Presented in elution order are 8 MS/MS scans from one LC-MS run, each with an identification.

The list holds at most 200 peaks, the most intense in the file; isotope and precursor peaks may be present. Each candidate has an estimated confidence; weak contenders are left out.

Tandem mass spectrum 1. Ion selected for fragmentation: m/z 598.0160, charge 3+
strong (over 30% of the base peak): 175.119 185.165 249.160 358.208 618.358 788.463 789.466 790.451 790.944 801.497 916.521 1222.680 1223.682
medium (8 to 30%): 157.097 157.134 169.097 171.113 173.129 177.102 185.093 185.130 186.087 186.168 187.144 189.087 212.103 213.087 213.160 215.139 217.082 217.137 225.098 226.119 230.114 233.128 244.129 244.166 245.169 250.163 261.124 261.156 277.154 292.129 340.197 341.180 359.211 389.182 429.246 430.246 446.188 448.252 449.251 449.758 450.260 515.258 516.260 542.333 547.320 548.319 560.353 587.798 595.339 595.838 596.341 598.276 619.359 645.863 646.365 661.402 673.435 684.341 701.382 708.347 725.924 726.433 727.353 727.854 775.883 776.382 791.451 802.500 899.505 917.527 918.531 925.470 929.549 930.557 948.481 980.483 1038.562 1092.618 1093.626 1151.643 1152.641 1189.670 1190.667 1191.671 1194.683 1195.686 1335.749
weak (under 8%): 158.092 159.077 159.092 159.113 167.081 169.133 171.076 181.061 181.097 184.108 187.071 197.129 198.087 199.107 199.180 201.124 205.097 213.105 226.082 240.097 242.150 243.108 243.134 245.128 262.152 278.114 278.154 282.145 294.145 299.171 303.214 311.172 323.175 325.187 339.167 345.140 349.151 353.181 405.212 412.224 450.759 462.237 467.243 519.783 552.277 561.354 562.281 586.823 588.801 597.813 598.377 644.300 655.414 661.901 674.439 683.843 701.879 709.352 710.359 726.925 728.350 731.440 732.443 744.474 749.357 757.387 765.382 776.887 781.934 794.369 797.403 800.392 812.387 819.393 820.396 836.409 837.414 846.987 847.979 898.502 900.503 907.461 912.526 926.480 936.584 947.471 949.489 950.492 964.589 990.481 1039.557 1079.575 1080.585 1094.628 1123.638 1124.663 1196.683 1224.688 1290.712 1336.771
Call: VIEETQRPAIILAPNK
Certainty: confident
Monoisotopic mass: 1791.0254 Da | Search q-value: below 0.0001
Fragment assignments: 185.165 -> a2, 186.168 -> a2 iso1, 213.160 -> b2, 244.129 -> y2-NH3, 261.156 -> y2, 340.197 -> y3-H2O, 341.180 -> y3-NH3, 358.208 -> y3, 359.211 -> y3 iso1, 412.224 -> y4-NH3, 429.246 -> y4, 430.246 -> y4 iso1, 515.258 -> int(ETQR), 516.260 -> int(ETQR) iso1, 542.333 -> y5, 655.414 -> y6, 661.402 -> y12++, 661.901 -> y12++ iso1, 725.924 -> y13++, 781.934 -> y14-NH3++, 790.451 -> y14++, 846.987 -> y15++, 936.584 -> y9

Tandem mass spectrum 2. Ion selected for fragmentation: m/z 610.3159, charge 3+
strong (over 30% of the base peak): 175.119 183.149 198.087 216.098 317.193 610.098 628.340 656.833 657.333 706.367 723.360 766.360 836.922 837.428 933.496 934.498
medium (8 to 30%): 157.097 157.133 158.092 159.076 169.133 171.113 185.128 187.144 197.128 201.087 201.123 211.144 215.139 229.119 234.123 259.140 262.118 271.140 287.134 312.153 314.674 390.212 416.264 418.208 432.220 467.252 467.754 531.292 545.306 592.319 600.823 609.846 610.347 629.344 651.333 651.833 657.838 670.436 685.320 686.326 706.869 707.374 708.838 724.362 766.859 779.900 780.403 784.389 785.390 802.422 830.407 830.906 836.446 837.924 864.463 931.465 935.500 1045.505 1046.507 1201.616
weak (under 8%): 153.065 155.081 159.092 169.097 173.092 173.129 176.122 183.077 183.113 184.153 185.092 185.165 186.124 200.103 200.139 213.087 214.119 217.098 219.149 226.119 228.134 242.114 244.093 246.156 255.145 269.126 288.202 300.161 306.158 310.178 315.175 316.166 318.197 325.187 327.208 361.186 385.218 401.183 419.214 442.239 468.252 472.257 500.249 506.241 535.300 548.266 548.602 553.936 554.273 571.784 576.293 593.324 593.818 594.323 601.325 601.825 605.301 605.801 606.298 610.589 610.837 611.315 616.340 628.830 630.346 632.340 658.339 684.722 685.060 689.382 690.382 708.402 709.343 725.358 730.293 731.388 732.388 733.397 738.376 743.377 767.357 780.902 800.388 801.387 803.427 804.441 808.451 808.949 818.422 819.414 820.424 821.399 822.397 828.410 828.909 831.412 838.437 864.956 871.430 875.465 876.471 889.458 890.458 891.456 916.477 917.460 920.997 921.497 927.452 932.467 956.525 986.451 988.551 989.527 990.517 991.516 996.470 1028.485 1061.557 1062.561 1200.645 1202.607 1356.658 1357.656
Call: GVNFVGLRDAGDPVDAAR
Certainty: confident
Monoisotopic mass: 1827.9228 Da | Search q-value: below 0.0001
Fragment assignments: 157.097 -> b2, 158.092 -> y1-NH3, 175.119 -> y1, 176.122 -> y1 iso1, 244.093 -> int(DAG), 246.156 -> y2, 271.140 -> b3, 306.158 -> y6-NH3++, 312.153 -> int(DPV), 314.674 -> y6++, 315.175 -> y6++ iso1, 317.193 -> y3, 318.197 -> y3 iso1, 361.186 -> int(VNF), 385.218 -> int(LRD), 390.212 -> a4, 401.183 -> b4-NH3, 418.208 -> b4, 419.214 -> b4 iso1, 432.220 -> y4, 442.239 -> int(GLRD), 500.249 -> b5-NH3, 531.292 -> y5, 571.784 -> y11++, 628.340 -> y6, 629.344 -> y6 iso1, 630.346 -> y6 iso2, 656.833 -> y13++, 657.333 -> y13++ iso1, 657.838 -> y13++ iso2, 658.339 -> y13++ iso3, 706.367 -> y14++, 706.869 -> y14++ iso1, 707.374 -> y14++ iso2, 779.900 -> y15++, 780.403 -> y15++ iso1, 780.902 -> y15++ iso2, 800.388 -> y8, 801.387 -> y8 iso1, 828.410 -> y16-NH3++, 828.909 -> y16-NH3++ iso1, 836.922 -> y16++, 837.428 -> y16++ iso1, 837.924 -> y16++ iso2, 871.430 -> y9, 986.451 -> y10

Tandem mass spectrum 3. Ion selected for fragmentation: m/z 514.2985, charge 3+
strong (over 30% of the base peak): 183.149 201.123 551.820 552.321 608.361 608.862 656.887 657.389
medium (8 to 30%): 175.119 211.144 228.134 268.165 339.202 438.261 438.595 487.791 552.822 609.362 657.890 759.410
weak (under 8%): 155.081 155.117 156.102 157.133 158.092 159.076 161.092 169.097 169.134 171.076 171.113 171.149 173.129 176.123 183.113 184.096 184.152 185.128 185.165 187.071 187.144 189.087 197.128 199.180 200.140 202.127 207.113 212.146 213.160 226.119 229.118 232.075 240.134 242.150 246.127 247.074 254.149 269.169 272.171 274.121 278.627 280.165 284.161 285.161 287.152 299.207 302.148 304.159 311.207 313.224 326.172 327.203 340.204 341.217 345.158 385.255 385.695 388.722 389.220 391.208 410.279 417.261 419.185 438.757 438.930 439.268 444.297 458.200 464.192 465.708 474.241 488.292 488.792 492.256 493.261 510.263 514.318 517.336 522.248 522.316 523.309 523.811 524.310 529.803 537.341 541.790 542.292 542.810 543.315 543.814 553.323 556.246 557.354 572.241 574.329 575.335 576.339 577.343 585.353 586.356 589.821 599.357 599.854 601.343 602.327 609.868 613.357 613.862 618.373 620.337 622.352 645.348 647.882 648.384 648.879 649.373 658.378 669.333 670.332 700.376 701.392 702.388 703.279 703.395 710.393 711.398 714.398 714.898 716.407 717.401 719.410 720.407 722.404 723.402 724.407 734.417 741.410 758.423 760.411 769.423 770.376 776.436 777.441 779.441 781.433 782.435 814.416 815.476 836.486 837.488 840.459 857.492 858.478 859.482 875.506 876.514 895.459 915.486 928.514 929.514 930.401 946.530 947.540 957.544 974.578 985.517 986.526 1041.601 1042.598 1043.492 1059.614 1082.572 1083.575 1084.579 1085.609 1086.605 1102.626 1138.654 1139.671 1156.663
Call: DLPLGAVVGTSSLRR
Certainty: confident
Monoisotopic mass: 1539.8733 Da | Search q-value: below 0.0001
Fragment assignments: 158.092 -> y1-NH3, 159.076 -> int(GT), 161.092 -> int(TS-CO), 171.076 -> int(TS-H2O), 171.113 -> int(LG), 175.119 -> y1, 176.123 -> y1 iso1, 183.149 -> int(LP-CO), 184.152 -> int(LP-CO) iso1, 189.087 -> int(TS), 201.123 -> a2, 202.127 -> a2 iso1, 211.144 -> int(LP), 212.146 -> int(LP) iso1, 228.134 -> int(GAV), 229.118 -> b2, 242.150 -> int(LGA), 268.165 -> int(PLG), 269.169 -> int(PLG) iso1, 326.172 -> b3, 327.203 -> int(GAVV), 339.202 -> int(PLGA), 340.204 -> int(PLGA) iso1, 341.217 -> int(LGAV), 388.722 -> y7++, 389.220 -> y7++ iso1, 438.261 -> y8++, 487.791 -> y9++, 488.292 -> y9++ iso1, 488.792 -> y9++ iso2, 523.309 -> y10++, 523.811 -> y10++ iso1, 524.310 -> y10++ iso2, 537.341 -> int(PLGAVV), 542.810 -> y11-H2O++, 543.315 -> y11-H2O++ iso1, 543.814 -> y11-H2O++ iso2, 551.820 -> y11++, 552.321 -> y11++ iso1, 552.822 -> y11++ iso2, 553.323 -> y11++ iso3, 599.357 -> y12-H2O++, 599.854 -> y12-H2O++ iso1, 601.343 -> y5-NH3, 608.361 -> y12++, 608.862 -> y12++ iso1, 609.362 -> y12++ iso2, 609.868 -> y12++ iso3, 618.373 -> y5, 647.882 -> y13-H2O++, 648.384 -> y13-H2O++ iso1, 656.887 -> y13++, 657.389 -> y13++ iso1, 657.890 -> y13++ iso2, 719.410 -> y6, 720.407 -> y6 iso1, 758.423 -> y7-H2O, 759.410 -> y7-NH3, 760.411 -> y7-NH3 iso1, 776.436 -> y7, 777.441 -> y7 iso1, 857.492 -> y8-H2O, 858.478 -> y8-NH3, 859.482 -> y8-NH3 iso1, 875.506 -> y8, 876.514 -> y8 iso1, 957.544 -> y9-NH3, 974.578 -> y9, 1085.609 -> y11-NH3, 1086.605 -> y11-NH3 iso1, 1102.626 -> y11

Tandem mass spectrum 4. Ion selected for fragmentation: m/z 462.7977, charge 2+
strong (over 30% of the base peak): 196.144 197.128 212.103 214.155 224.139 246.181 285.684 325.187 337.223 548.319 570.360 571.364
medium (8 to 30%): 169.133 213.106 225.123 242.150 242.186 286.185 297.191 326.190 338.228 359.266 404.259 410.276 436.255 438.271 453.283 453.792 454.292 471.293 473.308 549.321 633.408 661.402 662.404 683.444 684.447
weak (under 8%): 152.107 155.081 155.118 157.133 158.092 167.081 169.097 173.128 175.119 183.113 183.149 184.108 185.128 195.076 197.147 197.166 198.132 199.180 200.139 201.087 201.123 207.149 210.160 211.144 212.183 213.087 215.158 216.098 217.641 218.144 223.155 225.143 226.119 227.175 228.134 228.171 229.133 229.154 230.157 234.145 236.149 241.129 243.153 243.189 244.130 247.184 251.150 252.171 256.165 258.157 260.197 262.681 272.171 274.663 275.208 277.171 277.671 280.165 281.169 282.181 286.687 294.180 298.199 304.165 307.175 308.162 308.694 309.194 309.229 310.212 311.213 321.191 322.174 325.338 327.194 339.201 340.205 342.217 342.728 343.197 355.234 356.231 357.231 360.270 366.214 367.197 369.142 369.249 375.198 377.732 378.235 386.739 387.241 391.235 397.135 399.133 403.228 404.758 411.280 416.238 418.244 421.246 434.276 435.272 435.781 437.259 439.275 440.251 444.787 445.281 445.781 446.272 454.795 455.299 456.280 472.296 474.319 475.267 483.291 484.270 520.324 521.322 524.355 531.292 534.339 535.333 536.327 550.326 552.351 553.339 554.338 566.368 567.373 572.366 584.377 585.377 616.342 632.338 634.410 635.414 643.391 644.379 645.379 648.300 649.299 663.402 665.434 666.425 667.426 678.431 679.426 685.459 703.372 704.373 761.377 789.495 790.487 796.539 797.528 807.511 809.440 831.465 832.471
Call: QIIPNLKV
Certainty: confident
Monoisotopic mass: 923.5804 Da | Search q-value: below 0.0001
Fragment assignments: 183.149 -> int(IP-CO), 184.108 -> int(PN-CO), 199.180 -> int(II-CO), 200.139 -> int(NL-CO), 211.144 -> int(IP), 212.103 -> int(PN), 213.106 -> int(PN) iso1, 214.155 -> a2, 215.158 -> a2 iso1, 224.139 -> b2-H2O, 225.123 -> b2-NH3, 225.143 -> b2-H2O iso1, 227.175 -> int(II), 228.134 -> int(NL), 228.171 -> y2-H2O, 229.154 -> y2-NH3, 230.157 -> y2-NH3 iso1, 242.150 -> b2, 242.186 -> int(LK), 243.153 -> b2 iso1, 243.189 -> int(LK) iso1, 246.181 -> y2, 247.184 -> y2 iso1, 277.171 -> y5-NH3++, 277.671 -> y5-NH3++ iso1, 285.684 -> y5++, 286.185 -> y5++ iso1, 286.687 -> y5++ iso2, 325.187 -> int(IPN), 326.190 -> int(IPN) iso1, 327.194 -> int(IPN) iso2, 337.223 -> b3-H2O, 338.228 -> b3-H2O iso1, 355.234 -> b3, 356.231 -> int(NLK), 357.231 -> int(NLK) iso1, 359.266 -> y3, 360.270 -> y3 iso1, 404.259 -> b7++, 404.758 -> b7++ iso1, 434.276 -> b4-H2O, 438.271 -> int(IIPN), 439.275 -> int(IIPN) iso1, 453.283 -> int(PNLK), 453.792 -> precursor-H2O++, 454.292 -> precursor-H2O++ iso1, 454.795 -> precursor-H2O++ iso2, 455.299 -> y4-H2O, 456.280 -> y4-NH3, 473.308 -> y4, 548.319 -> b5-H2O, 549.321 -> b5-H2O iso1, 550.326 -> b5-H2O iso2, 553.339 -> y5-NH3, 554.338 -> y5-NH3 iso1, 570.360 -> y5, 571.364 -> y5 iso1, 572.366 -> y5 iso2, 661.402 -> b6-H2O, 662.404 -> b6-H2O iso1, 663.402 -> b6-H2O iso2, 683.444 -> y6, 684.447 -> y6 iso1, 789.495 -> b7-H2O, 790.487 -> b7-NH3, 807.511 -> b7

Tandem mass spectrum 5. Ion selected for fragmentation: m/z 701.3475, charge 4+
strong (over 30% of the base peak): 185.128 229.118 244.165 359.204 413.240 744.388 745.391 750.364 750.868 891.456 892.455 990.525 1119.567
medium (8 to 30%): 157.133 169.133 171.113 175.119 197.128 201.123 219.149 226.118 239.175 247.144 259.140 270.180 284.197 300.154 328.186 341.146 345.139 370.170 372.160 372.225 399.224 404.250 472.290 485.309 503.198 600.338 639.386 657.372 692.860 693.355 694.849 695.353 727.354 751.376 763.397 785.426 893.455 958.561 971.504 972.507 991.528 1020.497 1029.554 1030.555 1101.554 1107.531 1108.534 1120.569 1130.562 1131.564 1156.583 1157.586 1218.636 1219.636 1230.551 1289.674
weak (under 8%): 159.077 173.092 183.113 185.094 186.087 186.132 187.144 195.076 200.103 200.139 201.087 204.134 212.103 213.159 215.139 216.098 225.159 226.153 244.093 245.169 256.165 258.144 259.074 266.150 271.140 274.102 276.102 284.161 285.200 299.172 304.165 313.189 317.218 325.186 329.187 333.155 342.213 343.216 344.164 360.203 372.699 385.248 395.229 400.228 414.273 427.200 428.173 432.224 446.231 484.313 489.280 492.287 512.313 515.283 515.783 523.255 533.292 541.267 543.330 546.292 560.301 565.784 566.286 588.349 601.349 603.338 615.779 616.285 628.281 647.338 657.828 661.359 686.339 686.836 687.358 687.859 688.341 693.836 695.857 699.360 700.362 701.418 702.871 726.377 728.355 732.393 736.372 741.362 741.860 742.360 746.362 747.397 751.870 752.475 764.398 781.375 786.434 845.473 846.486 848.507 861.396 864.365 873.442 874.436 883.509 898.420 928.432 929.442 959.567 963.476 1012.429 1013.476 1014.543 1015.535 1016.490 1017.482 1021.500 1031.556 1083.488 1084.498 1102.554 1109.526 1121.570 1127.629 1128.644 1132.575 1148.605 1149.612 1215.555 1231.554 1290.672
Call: IGVFADKHFDPSGQPVSGAEYDAGLPK
Certainty: fairly confident
Monoisotopic mass: 2801.3661 Da | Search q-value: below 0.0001
Fragment assignments: 171.113 -> b2, 226.153 -> y2-H2O, 244.165 -> y2, 245.169 -> y2 iso1, 270.180 -> b3, 414.273 -> y4, 485.309 -> y5, 565.784 -> b10++, 566.286 -> b10++ iso1, 600.338 -> y6, 657.828 -> b12++, 686.339 -> b13++, 686.836 -> b13++ iso1, 741.362 -> b14-H2O++, 741.860 -> b14-NH3++, 742.360 -> b14-NH3++ iso1, 750.364 -> b14++, 750.868 -> b14++ iso1, 751.376 -> b14++ iso2, 763.397 -> y7, 764.398 -> y7 iso1, 874.436 -> y8-H2O, 963.476 -> y9, 1020.497 -> y10, 1021.500 -> y10 iso1, 1107.531 -> y11, 1108.534 -> y11 iso1, 1130.562 -> b10, 1131.564 -> b10 iso1, 1132.575 -> b10 iso2

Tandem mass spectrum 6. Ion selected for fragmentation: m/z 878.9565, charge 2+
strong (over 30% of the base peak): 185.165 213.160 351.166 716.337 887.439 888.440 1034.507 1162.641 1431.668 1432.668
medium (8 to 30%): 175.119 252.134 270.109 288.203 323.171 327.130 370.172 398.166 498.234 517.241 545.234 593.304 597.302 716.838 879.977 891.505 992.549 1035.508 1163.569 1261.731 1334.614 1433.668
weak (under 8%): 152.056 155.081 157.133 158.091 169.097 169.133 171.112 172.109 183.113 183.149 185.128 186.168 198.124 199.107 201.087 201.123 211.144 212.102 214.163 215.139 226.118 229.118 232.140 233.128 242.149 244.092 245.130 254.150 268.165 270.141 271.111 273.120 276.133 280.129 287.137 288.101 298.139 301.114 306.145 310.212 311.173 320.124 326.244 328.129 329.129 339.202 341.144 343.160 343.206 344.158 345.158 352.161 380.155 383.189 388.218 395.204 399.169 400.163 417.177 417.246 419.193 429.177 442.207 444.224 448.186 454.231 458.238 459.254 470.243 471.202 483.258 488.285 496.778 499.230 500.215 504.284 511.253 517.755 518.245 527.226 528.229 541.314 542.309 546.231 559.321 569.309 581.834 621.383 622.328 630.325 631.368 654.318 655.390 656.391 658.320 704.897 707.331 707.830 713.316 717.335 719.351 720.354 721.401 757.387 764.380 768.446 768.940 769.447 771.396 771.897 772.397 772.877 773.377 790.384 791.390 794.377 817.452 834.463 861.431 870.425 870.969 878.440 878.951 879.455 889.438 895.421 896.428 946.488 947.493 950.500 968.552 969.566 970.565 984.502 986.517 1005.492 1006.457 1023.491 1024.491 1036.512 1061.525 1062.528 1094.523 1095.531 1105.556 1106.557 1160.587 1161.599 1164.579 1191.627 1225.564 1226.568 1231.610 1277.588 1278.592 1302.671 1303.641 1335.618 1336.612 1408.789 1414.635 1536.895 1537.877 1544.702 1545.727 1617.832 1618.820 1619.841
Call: LVLPGDGAFPAC[Carbamidomethyl]AAELR
Certainty: confident
Monoisotopic mass: 1755.8978 Da | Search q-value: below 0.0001
Fragment assignments: 155.081 -> int(PG), 158.091 -> y1-NH3, 169.097 -> int(PA), 175.119 -> y1, 183.149 -> int(LP-CO), 185.165 -> a2, 186.168 -> a2 iso1, 201.087 -> int(AE), 211.144 -> int(LP), 213.160 -> b2, 214.163 -> b2 iso1, 244.092 -> int(DGA), 245.130 -> int(FP), 268.165 -> int(LPG), 270.109 -> int(PGD), 271.111 -> int(PGD) iso1, 276.133 -> int(GAF), 288.203 -> y2, 301.114 -> int(GDGA), 310.212 -> int(VLP), 326.244 -> b3, 327.130 -> int(PGDG), 329.129 -> int(PAC[Carbamidomethyl]), 383.189 -> int(LPGD), 398.166 -> int(PGDGA), 399.169 -> int(PGDGA) iso1, 400.163 -> int(PAC[Carbamidomethyl]A), 417.246 -> y3, 444.224 -> y8++, 471.202 -> int(PAC[Carbamidomethyl]AA), 488.285 -> y4, 517.755 -> y9++, 541.314 -> y5-H2O, 545.234 -> int(PGDGAF), 559.321 -> y5, 707.331 -> y14-H2O++, 707.830 -> y14-H2O++ iso1, 716.337 -> y14++, 716.838 -> y14++ iso1, 717.335 -> y14++ iso2, 719.351 -> y6, 720.354 -> y6 iso1, 772.877 -> y15++, 773.377 -> y15++ iso1, 790.384 -> y7, 791.390 -> y7 iso1, 878.951 -> precursor++, 879.455 -> precursor++ iso1, 887.439 -> y8, 888.440 -> y8 iso1, 889.438 -> y8 iso2, 1034.507 -> y9, 1035.508 -> y9 iso1, 1036.512 -> y9 iso2, 1277.588 -> y12, 1278.592 -> y12 iso1, 1334.614 -> y13, 1335.618 -> y13 iso1, 1336.612 -> y13 iso2, 1414.635 -> y14-NH3, 1431.668 -> y14, 1432.668 -> y14 iso1, 1433.668 -> y14 iso2

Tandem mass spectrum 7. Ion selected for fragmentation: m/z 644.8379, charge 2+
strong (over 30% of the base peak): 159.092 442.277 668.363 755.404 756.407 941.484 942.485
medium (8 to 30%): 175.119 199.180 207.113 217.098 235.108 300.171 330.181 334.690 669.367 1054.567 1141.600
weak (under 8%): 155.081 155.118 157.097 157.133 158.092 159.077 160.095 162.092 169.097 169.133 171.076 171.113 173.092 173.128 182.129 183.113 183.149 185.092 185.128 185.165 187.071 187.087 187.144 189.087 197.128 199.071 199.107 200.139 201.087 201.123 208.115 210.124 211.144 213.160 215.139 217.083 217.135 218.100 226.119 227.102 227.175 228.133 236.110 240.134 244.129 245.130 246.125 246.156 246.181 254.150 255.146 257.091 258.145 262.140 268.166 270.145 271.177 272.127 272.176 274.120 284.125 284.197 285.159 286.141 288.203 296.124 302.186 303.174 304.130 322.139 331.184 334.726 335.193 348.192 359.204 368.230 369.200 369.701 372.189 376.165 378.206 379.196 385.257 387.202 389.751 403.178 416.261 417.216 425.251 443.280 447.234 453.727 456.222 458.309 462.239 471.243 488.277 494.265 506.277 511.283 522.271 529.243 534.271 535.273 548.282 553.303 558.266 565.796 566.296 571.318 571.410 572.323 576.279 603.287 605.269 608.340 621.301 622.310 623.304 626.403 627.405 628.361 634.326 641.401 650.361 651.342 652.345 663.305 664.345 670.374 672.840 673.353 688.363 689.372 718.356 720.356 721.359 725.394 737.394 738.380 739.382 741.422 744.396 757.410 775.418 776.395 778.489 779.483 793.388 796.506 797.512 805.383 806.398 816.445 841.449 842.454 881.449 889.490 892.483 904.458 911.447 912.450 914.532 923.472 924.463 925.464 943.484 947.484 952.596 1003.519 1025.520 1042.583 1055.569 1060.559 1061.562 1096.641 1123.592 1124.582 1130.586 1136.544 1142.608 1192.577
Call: FSLWSPEGPLR
Certainty: confident
Monoisotopic mass: 1287.6612 Da | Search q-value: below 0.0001
Fragment assignments: 155.081 -> int(GP), 157.097 -> int(SP-CO), 158.092 -> y1-NH3, 159.077 -> int(EG-CO), 159.092 -> imm W, 160.095 -> imm W iso1, 173.128 -> int(SL-CO), 175.119 -> y1, 183.113 -> int(SL-H2O), 183.149 -> int(PL-CO), 185.092 -> int(SP), 187.071 -> int(EG), 199.107 -> int(PE-CO), 201.123 -> int(SL), 207.113 -> a2, 208.115 -> a2 iso1, 211.144 -> int(PL), 217.098 -> b2-H2O, 218.100 -> b2-H2O iso1, 227.102 -> int(PE), 235.108 -> b2, 236.110 -> b2 iso1, 246.125 -> int(WS-CO), 268.166 -> int(GPL), 271.177 -> y2-NH3, 272.176 -> int(LW-CO), 274.120 -> int(WS), 284.125 -> int(PEG), 288.203 -> y2, 300.171 -> int(LW), 330.181 -> b3-H2O, 331.184 -> b3-H2O iso1, 334.690 -> y6++, 335.193 -> y6++ iso1, 348.192 -> b3, 368.230 -> y3-NH3, 369.200 -> y7-H2O++, 369.701 -> y7-H2O++ iso1, 378.206 -> y7++, 385.257 -> y3, 387.202 -> int(SLW), 425.251 -> y4-NH3, 442.277 -> y4, 443.280 -> y4 iso1, 462.239 -> y8-H2O++, 471.243 -> y8++, 506.277 -> a4, 534.271 -> b4, 535.273 -> b4 iso1, 553.303 -> y5-H2O, 571.318 -> y5, 572.323 -> y5 iso1, 603.287 -> b5-H2O, 621.301 -> b5, 622.310 -> b5 iso1, 650.361 -> y6-H2O, 651.342 -> y6-NH3, 652.345 -> y6-NH3 iso1, 718.356 -> b6, 737.394 -> y7-H2O, 738.380 -> y7-NH3, 739.382 -> y7-NH3 iso1, 755.404 -> y7, 756.407 -> y7 iso1, 757.410 -> y7 iso2, 923.472 -> y8-H2O, 924.463 -> y8-NH3, 925.464 -> y8-NH3 iso1, 941.484 -> y8, 942.485 -> y8 iso1, 943.484 -> y8 iso2, 1054.567 -> y9, 1055.569 -> y9 iso1, 1123.592 -> y10-H2O, 1124.582 -> y10-NH3, 1141.600 -> y10, 1142.608 -> y10 iso1

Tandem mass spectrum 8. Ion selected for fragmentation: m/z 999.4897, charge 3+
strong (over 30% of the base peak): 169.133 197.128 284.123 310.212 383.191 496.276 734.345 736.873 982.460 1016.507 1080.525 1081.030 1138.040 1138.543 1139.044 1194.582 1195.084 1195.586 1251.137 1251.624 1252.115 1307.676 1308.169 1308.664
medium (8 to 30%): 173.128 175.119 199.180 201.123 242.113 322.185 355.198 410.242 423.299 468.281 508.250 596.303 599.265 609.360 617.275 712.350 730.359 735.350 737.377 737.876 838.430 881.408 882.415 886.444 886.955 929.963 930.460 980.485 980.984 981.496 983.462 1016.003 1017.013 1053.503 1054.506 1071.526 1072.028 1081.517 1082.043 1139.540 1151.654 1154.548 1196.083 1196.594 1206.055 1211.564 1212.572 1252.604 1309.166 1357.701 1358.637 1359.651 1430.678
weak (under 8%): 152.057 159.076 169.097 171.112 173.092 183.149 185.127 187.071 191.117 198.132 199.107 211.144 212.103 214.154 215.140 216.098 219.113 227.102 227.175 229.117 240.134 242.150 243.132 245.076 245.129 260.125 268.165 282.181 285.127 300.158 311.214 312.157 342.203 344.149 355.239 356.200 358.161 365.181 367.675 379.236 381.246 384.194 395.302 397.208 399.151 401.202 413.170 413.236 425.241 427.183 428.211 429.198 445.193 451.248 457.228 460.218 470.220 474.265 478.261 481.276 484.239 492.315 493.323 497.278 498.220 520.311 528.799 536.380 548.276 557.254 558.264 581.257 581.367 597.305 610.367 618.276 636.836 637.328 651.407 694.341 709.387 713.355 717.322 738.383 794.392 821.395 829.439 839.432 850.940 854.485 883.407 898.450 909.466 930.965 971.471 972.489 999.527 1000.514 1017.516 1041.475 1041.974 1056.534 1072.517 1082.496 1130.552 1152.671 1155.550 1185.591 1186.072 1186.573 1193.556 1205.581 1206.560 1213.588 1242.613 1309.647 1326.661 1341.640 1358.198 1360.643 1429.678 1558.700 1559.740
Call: TASIEDIPALQADLEAFGTATFPEGEFR
Certainty: confident
Monoisotopic mass: 2995.4451 Da | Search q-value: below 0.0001
Fragment assignments: 173.092 -> b2, 175.119 -> y1, 242.113 -> b3-H2O, 260.125 -> b3, 282.181 -> int(IPA), 284.123 -> int(PEG), 285.127 -> int(PEG) iso1, 322.185 -> y2, 355.198 -> b4-H2O, 356.200 -> b4-H2O iso1, 358.161 -> int(IED), 367.675 -> y6++, 397.208 -> int(DIPA), 401.202 -> int(ASIE), 410.242 -> int(PALQ), 428.211 -> int(LQAD), 429.198 -> int(ADLE), 445.193 -> int(SIED), 481.276 -> int(PALQA), 484.239 -> b5-H2O, 508.250 -> y4, 596.303 -> int(PALQAD), 597.305 -> int(PALQAD) iso1, 599.265 -> b6-H2O, 617.275 -> b6, 618.276 -> b6 iso1, 712.350 -> b7-H2O, 713.355 -> b7-H2O iso1, 717.322 -> y6-NH3, 730.359 -> b7, 734.345 -> y6, 735.350 -> y6 iso1, 881.408 -> y7, 882.415 -> y7 iso1, 898.450 -> b9, 982.460 -> y8, 983.462 -> y8 iso1, 1053.503 -> y9, 1054.506 -> y9 iso1, 1154.548 -> y10, 1155.550 -> y10 iso1, 1193.556 -> y11-H2O, 1211.564 -> y11, 1212.572 -> y11 iso1, 1358.637 -> y12, 1359.651 -> y12 iso1, 1429.678 -> y13, 1430.678 -> y13 iso1, 1558.700 -> y14

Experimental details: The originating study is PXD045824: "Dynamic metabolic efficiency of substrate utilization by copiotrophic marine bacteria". Species listed for the study: Alteromonas macleodii and Ruegeria pomeroyi DSS-3. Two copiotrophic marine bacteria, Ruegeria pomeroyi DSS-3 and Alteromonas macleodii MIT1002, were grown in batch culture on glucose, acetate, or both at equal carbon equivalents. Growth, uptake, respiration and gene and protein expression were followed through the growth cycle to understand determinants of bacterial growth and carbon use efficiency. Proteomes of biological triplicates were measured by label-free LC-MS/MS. Experimental condition: strain: DSS-3; material: cells; medium: glucose + acetate. For digestion, trypsin was used. MS/MS acquired on Orbitrap Fusion.